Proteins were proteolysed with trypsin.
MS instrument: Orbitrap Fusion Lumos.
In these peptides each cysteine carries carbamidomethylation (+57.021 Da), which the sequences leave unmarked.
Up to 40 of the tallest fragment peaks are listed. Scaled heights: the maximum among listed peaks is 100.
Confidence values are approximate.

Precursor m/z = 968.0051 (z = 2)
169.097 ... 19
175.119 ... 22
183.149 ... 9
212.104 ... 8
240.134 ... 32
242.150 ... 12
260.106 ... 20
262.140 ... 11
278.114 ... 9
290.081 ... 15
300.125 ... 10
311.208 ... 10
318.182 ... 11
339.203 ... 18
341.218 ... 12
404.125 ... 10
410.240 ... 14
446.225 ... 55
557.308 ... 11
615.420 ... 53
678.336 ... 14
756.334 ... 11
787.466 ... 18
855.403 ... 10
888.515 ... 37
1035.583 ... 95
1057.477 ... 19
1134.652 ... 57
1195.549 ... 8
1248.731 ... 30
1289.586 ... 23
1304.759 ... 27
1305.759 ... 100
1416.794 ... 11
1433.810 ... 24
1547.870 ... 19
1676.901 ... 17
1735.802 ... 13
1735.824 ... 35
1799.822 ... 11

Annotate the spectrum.
  175.119 y1
  615.420 y5
  787.466 y7
  888.515 y8
  1035.583 y9
  1134.652 y10
  1304.759 y12
  260.106 b2
  404.125 int. CEN

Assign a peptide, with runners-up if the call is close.
VCENQGLVFTGDTLLIR, 0.99

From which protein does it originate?
Persulfide dioxygenase ETHE1, mitochondrial (g.29162, A0A1B6FJV1, Cuerna arida), residues 183 to 199.